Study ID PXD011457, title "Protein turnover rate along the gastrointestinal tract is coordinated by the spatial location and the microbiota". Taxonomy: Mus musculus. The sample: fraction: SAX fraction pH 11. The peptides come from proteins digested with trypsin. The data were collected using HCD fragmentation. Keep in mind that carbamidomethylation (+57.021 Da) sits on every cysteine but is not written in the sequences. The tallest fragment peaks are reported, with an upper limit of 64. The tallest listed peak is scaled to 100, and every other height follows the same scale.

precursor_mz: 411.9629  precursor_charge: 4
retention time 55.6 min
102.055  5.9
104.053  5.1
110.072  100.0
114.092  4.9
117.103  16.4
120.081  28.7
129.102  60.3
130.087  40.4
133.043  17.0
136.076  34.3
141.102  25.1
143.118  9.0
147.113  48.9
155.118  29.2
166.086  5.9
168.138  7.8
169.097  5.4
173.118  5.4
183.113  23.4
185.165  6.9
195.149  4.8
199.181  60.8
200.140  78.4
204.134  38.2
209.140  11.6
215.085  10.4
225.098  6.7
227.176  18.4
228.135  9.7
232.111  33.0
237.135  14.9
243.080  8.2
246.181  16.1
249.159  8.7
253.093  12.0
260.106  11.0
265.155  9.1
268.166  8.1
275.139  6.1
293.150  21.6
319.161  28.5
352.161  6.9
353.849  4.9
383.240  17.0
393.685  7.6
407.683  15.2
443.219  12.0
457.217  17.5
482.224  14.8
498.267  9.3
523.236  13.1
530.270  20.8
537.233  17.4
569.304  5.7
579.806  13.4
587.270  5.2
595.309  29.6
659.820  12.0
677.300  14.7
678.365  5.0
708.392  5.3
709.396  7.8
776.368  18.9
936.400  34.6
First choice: NIVCVGRNYADHVK (near certain)
Modified residues: only the fixed ones | Precursor mass error: +1.4 ppm | Intensity explained: 41% | Backbone bonds with an ion: 9 of 13 | Protein: Oxaloacetate tautomerase FAHD1, mitochondrial (Fahd1, Q8R0F8) | Protein's organism: Mus musculus | Neutral mass: 1643.822 Da | Stretches of unproven order: N1-I2, G6-Y9
Annotated peaks: 110.072 is imm(H), 129.102 is y1-18, 130.087 is y1-17, 133.043 is imm(C(cam)), 136.076 is imm(Y), 147.113 is y1, 200.140 is a2, 228.135 is b2, 246.181 is y2, 352.161 is internal DHV, 353.849 is y9(3+), 383.240 is y3, 498.267 is y4, 530.270 is y9(2+), 569.304 is y5, 579.806 is y10(2+), 659.820 is y11(2+)